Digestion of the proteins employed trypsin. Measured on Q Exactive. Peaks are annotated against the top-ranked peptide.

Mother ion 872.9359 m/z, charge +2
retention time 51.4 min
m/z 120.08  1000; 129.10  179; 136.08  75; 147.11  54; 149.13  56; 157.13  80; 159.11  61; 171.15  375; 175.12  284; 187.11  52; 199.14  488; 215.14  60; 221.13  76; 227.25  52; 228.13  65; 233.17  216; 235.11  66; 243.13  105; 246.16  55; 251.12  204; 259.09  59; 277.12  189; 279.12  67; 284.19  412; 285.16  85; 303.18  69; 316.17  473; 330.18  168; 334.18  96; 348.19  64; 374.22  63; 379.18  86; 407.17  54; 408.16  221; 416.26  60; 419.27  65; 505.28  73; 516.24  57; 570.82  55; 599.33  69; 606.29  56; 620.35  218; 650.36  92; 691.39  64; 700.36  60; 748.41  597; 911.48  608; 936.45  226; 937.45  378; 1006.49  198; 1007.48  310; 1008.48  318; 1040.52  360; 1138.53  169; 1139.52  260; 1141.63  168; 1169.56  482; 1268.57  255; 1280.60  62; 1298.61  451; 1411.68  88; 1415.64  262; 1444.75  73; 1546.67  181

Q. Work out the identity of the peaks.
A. 175.12 (y1+ +R); 303.18 (y2+ +Q); 416.26 (y3+ +I); 620.35 (y5+ +GF); 691.39 (y6+ +A); 748.41 (y7+ +G); 911.48 (y8+ +Y); 1040.52 (y9+ +E); 1169.56 (y10+ +E); 1298.61 (y11+ +E); 1411.68 (y12+ +L); 187.11 (b2+ +VS); 334.18 (b3+ +F); 1280.60 (y11-H2O+); 316.17 (b3-H2O+); 159.11 (a2+); 215.14 (int LE-CO); 235.11 (int SF); 243.13 (int LE); 259.09 (int EE); 330.18 (int SFL-H2O); 348.19 (int SFL); 120.08 (immonium F); 136.08 (immonium Y)

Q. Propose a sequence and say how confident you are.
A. VSFLEEEYGAGFIQR
Chance of being right: 90%
Runners-up: none close

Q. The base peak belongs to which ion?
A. The peak at m/z 120.08 is assigned to immonium F, which represents the immonium ion of phenylalanine.

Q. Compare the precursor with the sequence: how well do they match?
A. The theoretical value, m/z 872.9307, yields a relative error of +6.0 ppm.

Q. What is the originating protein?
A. TolB protein protein (MXAN_2422, Q1D9N1), residues 413 to 427.

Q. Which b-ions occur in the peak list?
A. b2 and b3.